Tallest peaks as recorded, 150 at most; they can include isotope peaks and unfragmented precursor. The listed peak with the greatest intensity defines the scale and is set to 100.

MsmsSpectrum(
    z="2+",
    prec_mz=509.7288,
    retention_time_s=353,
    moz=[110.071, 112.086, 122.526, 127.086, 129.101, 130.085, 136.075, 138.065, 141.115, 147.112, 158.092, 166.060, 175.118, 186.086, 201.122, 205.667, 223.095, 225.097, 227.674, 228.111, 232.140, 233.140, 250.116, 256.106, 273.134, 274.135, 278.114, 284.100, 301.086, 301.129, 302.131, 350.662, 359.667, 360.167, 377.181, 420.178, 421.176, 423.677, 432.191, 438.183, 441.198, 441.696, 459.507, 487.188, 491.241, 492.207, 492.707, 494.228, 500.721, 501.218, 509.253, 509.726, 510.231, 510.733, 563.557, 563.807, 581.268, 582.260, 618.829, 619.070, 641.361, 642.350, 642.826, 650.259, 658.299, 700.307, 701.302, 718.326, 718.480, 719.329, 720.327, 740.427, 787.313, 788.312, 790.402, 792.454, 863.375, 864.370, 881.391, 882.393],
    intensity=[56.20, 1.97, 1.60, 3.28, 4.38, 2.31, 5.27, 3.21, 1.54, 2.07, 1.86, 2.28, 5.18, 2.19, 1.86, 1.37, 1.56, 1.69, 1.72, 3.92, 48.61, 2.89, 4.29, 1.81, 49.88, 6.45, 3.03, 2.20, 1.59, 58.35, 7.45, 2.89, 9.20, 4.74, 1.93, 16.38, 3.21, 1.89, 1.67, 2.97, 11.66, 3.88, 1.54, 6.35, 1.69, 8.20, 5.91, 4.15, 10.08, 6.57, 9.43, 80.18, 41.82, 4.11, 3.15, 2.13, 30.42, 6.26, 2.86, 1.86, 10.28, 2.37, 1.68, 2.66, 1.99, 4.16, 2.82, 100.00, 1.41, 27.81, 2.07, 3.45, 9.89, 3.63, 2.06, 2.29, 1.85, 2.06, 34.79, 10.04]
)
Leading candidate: HYHSFDGR
Confidence in the match: almost certain
Modifications: none
Elemental formula: C45H59N15O13
Calculated monoisotopic mass: 1017.4417 Da
Matched intensity: 82%
Taxon: Homo sapiens
Specificity: one end was not made by the enzyme
Annotated peaks: 110.071 = imm H, 112.086 = imm R-NH3, 136.075 = imm Y, 158.092 = y_1-NH3, 175.118 = y_1, 225.097 = internal HS, 232.140 = y_2, 273.134 = a_2, 274.135 = a_2 isotope, 301.129 = b_2, 302.131 = b_2 isotope, 350.662 = y_6-H2O²⁺, 359.667 = y_6²⁺, 360.167 = y_6²⁺ isotope, 420.178 = b_3-H2O, 432.191 = y_7-H2O²⁺, 438.183 = b_3, 441.198 = y_7²⁺, 441.696 = y_7²⁺ isotope, 500.721 = prec-H2O²⁺, 501.218 = prec-H2O²⁺ isotope, 509.726 = prec²⁺, 510.231 = prec²⁺ isotope, 510.733 = prec²⁺ 2nd isotope, 581.268 = y_5, 718.326 = y_6, 719.329 = y_6 isotope, 720.327 = y_6 2nd isotope, 787.313 = b_6, 788.312 = b_6 isotope, 863.375 = y_7-H2O, 864.370 = y_7-NH3, 881.391 = y_7, 882.393 = y_7 isotope

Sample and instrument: Sample origin: Homo sapiens. Experimental condition: material: colon biopsy tissue; clinical group: severe ulcerative colitis; treatment: none (no infliximab history). Cleavage enzyme: trypsin. These are HCD spectra acquired on Orbitrap Exploris 480.